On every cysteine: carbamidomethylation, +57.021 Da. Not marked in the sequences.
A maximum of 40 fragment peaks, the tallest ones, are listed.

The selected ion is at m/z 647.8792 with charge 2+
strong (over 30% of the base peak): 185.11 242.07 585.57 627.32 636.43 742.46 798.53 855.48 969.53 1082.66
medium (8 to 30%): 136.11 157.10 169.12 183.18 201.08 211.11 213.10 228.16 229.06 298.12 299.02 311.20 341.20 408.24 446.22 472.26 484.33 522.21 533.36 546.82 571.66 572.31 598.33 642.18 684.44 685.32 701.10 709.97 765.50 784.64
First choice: VLLNIGQQMLR[Label:13C(6)15N(4)] (prob. 99%)
Modifications: a heavy SILAC label on R11; Molecular formula: C50[13C]6H101N13[15N]4O15S; Calculated mass: 1293.7466 Da; Mass error: -2.2 ppm; Bonds covered: 7 of 10; Protein: High affinity cationic amino acid transporter 1 (SLC7A1, P30825); Protein positions: 5-15; Organism: Homo sapiens; Order not shown by the fragments: Q7-M9, L10-R11
Marked peaks: {"y1 or a2": 185.11, "b2": 213.10, "y2": 298.12, "y10 2+": 598.33, "y5": 685.32, "y6": 742.46, "y7": 855.48, "y8": 969.53, "y9": 1082.66}

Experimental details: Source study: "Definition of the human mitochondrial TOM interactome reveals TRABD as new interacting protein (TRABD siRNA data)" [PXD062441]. The sample originates from Homo sapiens. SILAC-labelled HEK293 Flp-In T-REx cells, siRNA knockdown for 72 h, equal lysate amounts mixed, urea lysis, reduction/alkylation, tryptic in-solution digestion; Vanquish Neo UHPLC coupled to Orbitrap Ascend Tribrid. Conditions of this sample: strain: HEK293 Flp-In T-REx; material: whole cell lysate; medium: SILAC DMEM high glucose with 10% dialyzed FBS; time: 72 h after siRNA transfection; silac mix: TRABD siRNA versus non-targeting siRNA. Proteins were proteolysed with trypsin. Fragmentation by HCD; spectra measured on Orbitrap Ascend. Fragment tolerance: 0.5 m/z.